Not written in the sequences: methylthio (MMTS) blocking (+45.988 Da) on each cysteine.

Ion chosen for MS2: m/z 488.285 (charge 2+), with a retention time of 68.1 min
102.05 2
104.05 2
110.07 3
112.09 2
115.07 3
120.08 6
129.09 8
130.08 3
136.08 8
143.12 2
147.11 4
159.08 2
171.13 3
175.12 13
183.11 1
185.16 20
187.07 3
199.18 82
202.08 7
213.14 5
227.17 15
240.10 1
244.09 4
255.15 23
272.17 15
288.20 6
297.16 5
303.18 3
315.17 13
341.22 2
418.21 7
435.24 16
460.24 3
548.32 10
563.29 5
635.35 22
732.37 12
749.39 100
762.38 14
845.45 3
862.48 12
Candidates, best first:
  LINSLYPR, probability 99%
Modifications: none | Formula: C45H74N12O12 | Calculated mass: 974.5549 Da | Protein: Transgelin (TAGLN2, A0A8V1ALH2)
Annotation: 749.39 y6 | 199.18 a2 | 255.15 y2-NH3 | 635.35 y5 | 435.24 y3 | 272.17 y2 | 227.17 b2 | 315.17 INS internal | 175.12 y1 | 862.48 y7 | 732.37 y6-NH3 | 548.32 y4 | 136.08 Y immonium | 202.08 NS internal | 418.21 y3-NH3 | 297.16 INS-H2O internal | 845.45 y7-NH3 | 341.22 b3 | 112.09 R-NH3 immonium

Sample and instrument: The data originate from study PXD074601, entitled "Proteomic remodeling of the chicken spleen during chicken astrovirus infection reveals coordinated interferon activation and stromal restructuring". Sample source (organism): Gallus gallus. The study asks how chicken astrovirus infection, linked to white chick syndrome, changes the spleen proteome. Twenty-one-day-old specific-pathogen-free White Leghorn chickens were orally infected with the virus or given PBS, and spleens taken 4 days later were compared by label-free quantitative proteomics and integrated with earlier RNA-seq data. Sample details: strain: specific-pathogen-free White Leghorn; material: spleen; time: 4 days post-infection. The enzyme used for digestion was trypsin. The data come from Q Exactive.